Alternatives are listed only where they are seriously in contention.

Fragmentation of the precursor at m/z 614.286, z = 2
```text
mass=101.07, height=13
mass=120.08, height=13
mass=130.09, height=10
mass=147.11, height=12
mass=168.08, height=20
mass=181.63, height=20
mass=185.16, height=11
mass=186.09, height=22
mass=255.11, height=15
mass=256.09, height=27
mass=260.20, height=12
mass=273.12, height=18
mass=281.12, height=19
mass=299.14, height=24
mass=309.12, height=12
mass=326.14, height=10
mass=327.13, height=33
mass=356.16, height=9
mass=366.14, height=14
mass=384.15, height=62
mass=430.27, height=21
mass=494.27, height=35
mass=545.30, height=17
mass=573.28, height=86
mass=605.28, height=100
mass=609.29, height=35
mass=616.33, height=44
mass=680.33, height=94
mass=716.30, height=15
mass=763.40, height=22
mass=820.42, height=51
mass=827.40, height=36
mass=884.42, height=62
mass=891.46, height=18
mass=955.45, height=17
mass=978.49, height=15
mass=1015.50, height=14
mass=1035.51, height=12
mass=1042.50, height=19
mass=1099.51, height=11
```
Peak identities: a1 (101.07) | imm F (120.08) | y1-NH3 (130.09) | y1 (147.11) | b2-H2O (168.08) | b2 (186.09) | b3-H2O (255.11) | b3-NH3 (256.09) | y2 (260.20) | b3 (273.12) | b4-H2O (326.14) | b4-NH3 (327.13) | b5-NH3 (384.15) | y4-CH4SO (430.27) | y4 (494.27) | y5-CH4SO (545.30) | p-H2O++ (605.28) | y5 (609.29) | y6-CH4SO (616.33) | y6 (680.33) | b8-H2O (716.30) | y7-CH4SO (763.40) | y8-CH4SO (820.42) | y7 (827.40) | y8 (884.42) | y9-CH4SO (891.46) | y9 (955.45) | y10-CH4SO (978.49) | y11-CH4SO (1035.51) | y10 (1042.50) | y11 (1099.51)
Matches: {"QGSAGFADSM[+15.9949]LK": "99%"}
Molecular formula: C51H82N14O19S; Order not fixed by the main ion series: S9-M10

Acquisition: Biological source: Arabidopsis thaliana. Conditions of this sample: genotype: DCS1 overexpression (YFP tag); treatment: immunoprecipitation bait DCS1 (YFP tag). Peptides were generated by digestion with trypsin. Acquired on Orbitrap Fusion with HCD.